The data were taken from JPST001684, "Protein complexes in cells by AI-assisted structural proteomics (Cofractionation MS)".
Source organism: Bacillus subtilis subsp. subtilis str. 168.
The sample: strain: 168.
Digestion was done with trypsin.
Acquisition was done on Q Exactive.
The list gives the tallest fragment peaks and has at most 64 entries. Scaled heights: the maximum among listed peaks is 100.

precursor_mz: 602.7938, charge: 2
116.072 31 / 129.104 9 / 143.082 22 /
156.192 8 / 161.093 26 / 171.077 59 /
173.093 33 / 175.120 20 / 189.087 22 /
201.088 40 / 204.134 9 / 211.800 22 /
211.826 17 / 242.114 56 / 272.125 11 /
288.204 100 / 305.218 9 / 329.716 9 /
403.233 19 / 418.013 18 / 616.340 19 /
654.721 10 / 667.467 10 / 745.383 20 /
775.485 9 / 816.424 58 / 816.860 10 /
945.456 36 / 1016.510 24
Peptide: STAEAENVDIR, confident
Cleavages seen: 8 of 10; Source protein: Translation initiation factor IF-2 (infB, P17889); Organism: Bacillus subtilis; Neutral mass: 1203.573 Da; Residues the ladder does not order: S1-T2, N7-V8
Peak labels: 288.204 y2; 171.077 b2-18; 816.424 y7; 242.114 b3-18; 201.088 AE internal; 945.456 y8; 173.093 TA internal; 161.093 a2; 1016.510 y9; 189.087 b2; 175.120 y1; 745.383 y6; 403.233 y3; 616.340 y5; 272.125 AEA internal